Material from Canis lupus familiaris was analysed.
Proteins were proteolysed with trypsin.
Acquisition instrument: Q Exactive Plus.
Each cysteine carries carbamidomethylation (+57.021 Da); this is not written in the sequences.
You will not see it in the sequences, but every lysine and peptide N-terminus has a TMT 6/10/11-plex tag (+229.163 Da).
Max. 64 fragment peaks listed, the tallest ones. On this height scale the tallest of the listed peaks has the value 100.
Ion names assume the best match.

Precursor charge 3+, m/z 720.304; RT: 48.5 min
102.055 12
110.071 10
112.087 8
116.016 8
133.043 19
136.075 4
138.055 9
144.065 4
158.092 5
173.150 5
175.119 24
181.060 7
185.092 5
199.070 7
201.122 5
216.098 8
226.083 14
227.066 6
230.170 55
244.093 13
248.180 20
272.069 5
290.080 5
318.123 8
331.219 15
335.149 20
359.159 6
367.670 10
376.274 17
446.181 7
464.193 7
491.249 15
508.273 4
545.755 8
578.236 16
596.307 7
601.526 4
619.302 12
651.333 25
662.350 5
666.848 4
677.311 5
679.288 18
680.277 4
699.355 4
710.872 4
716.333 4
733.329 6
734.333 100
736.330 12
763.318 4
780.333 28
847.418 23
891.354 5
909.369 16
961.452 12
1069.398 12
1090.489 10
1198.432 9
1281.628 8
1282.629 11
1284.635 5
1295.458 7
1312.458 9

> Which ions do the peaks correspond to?
- y1, 175.12
- y2, 335.15
- y3, 464.19
- y4, 578.24
- y5, 679.29
- y6, 780.33
- y7, 909.37
- y8, 1069.40
- y9, 1198.43
- b1, 331.22
- b2, 491.25
- b3, 619.30
- b4, 734.33
- b5, 847.42
- b6, 961.45
- b7, 1090.49
- y1-NH3, 158.09
- y2-NH3, 318.12
- y3-H2O, 446.18
- y6-NH3, 763.32
- y7-H2O, 891.35
- y10-NH3, 1295.46
- b4-H2O, 716.33
- int(TN), 216.10
- int(QD), 244.09
- int(EC-H2O), 272.07
- int(EC), 290.08
- E immonium, 102.06
- R-NH3 immonium, 112.09
- C(cam) immonium, 133.04
- whole tag, 230.17

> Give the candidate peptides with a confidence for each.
{"TCQDINECETTNECR": "99%"}